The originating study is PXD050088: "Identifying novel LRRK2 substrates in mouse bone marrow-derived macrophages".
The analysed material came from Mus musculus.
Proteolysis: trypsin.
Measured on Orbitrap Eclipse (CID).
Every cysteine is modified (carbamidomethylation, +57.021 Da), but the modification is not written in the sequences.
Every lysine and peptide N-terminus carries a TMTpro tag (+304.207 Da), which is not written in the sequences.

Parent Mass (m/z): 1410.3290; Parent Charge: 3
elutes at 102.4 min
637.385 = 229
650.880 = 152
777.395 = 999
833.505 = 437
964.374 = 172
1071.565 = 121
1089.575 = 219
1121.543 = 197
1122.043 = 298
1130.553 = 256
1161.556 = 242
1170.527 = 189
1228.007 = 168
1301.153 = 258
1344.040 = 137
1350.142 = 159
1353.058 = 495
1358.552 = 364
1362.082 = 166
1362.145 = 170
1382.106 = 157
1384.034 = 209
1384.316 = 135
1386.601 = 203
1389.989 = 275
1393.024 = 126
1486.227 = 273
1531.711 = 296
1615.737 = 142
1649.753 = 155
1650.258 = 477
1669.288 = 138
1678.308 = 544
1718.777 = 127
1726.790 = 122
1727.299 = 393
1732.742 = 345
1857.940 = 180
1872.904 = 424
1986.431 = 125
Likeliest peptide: VEEDGPTEGPTDILDQNSPQCEDREIS[+79.9663]PVGEK
Chance of being right: 0.85
Lower-ranked matches: none in contention
Mods: phosphorylation on S27; Elemental formula: C161[13C]14H281N42[15N]4O70PS; Theoretical neutral mass: 4227.9652 Da; Error: -0.0 ppm; Taxon: Mus musculus; Measured neutral mass: 4227.965 Da
Assignments: 637.385 [y3], 650.880 [y9-H3PO4²⁺], 777.395 [b4], 833.505 [y5], 1161.556 [b8], 1170.527 [y17-NH3²⁺], 1531.711 [b12], 1649.753 [y26²⁺], 1650.258 [y26²⁺ isotope], 1726.790 [y28²⁺], 1727.299 [y28²⁺ isotope], 1872.904 [b15]